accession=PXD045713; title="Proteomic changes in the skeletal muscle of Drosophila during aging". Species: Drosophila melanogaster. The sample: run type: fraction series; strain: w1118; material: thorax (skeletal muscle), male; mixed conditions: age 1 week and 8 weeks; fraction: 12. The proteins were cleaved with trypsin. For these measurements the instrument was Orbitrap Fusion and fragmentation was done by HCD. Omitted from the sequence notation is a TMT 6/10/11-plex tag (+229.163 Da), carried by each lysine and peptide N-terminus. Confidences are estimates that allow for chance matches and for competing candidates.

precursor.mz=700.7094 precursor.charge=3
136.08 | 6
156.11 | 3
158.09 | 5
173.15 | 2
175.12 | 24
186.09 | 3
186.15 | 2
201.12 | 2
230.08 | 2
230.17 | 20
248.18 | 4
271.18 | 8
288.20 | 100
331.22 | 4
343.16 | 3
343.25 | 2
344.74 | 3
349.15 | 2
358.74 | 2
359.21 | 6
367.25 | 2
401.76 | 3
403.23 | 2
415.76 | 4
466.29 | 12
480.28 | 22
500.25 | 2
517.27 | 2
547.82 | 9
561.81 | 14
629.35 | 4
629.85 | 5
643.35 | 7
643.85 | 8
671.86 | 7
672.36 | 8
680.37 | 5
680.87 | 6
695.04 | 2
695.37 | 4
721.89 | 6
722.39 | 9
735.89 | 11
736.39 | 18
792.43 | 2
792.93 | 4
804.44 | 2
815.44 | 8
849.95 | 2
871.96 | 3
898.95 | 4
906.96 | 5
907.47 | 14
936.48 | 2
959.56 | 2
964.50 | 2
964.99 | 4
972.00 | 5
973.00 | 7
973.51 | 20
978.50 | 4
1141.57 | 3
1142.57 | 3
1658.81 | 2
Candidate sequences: {"EKNEYYGQLNDLR": "99%"}
PTMs: only the fixed ones; Calculated monoisotopic mass: 2099.1053 Da; Mass error: +0.5 ppm; Matched intensity: 68%; Backbone bonds with an ion: 12 of 12; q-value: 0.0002
Assignments: 136.08 Imm-Y, 158.09 y1-NH3, 175.12 y1, 186.09 int. GQ, 230.08 int. ND, 230.17 whole tag, 271.18 y2-NH3, 288.20 y2, 331.22 a1, 343.16 int. LND, 349.15 int. YGQ, 358.74 b2++, 359.21 b1, 403.23 y3, 415.76 b3++, 480.28 b4++, 500.25 y4-NH3, 517.27 y4, 561.81 b5++, 643.35 b6++, 643.85 b6++ 13C, 671.86 b7++, 672.36 b7++ 13C, 695.04 p-NH3+++, 695.37 p-NH3+++ 13C, 735.89 b8++, 736.39 b8++ 13C, 792.43 b9++, 815.44 y7, 906.96 b11++, 959.56 b4, 978.50 y8, 1141.57 y9, 1142.57 y9 13C